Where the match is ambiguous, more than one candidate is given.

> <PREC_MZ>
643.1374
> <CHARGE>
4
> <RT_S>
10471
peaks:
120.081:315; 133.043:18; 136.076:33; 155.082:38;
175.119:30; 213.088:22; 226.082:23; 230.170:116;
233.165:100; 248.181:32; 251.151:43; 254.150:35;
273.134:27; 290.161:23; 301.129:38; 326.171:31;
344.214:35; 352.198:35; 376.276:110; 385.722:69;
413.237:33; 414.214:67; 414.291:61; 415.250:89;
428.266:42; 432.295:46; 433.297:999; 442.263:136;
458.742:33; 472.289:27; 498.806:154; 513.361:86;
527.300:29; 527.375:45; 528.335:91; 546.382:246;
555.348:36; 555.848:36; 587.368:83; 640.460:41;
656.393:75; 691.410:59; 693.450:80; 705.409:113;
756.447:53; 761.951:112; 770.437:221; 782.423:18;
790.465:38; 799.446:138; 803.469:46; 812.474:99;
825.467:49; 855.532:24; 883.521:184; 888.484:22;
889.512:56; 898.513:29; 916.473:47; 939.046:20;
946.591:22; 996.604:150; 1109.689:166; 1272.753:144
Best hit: (+229.16)-NALQNIILYHLTPGVFIGK(+229.16), 99%
Modified residues: a TMT 6/10/11-plex tag on the N-terminus and a TMT 6/10/11-plex tag on K19
Formula: C116[13C]8H199N27[15N]2O29
Monoisotopic mass: 2568.5198 Da
Matched intensity: 69%
Bond coverage: 17 of 18
Precursor neutral mass: 2568.520 Da
Order taken from the database: P13-G14
Peak labels: immonium F 120.08, immonium Y 136.08, internal PG 155.08, whole tag 230.17, internal HL 251.15, internal PGV 254.15, internal YH-CO 273.13, internal YH 301.13, b1+ 344.21, internal HLT 352.20, y1+ 376.28, internal LYH 414.21, b2+ 415.25, y2+ 433.30, internal ILYH 527.30, b3+ 528.34, y3+ 546.38, b4+ 656.39, y4+ 693.45, b10++ 705.41, b11++ 761.95, b5+ 770.44, b12-H2O++ 803.47, b12++ 812.47, b6+ 883.52, b14++ 889.51, b15++ 939.05, y7+ 946.59, b7+ 996.60, b8+ 1109.69, b9+ 1272.75
Likely also present: (+229.16)-ALVENC(+57.02)LVPDLWIR/3 at m/z 643.03, with y1+ 175.12, b2+ 414.29, b3+ 513.36, y4+ 587.37, b5+ 756.45, y6+ 799.45, y7+ 898.51, b6+ 916.47

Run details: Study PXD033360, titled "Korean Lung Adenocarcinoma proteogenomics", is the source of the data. The sample analysed here came from Homo sapiens. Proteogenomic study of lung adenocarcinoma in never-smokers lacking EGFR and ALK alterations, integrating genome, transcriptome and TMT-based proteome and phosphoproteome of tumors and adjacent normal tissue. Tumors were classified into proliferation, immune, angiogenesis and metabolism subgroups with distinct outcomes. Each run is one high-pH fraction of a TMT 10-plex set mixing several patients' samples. The protease here was trypsin. Instrument: Q Exactive, HCD.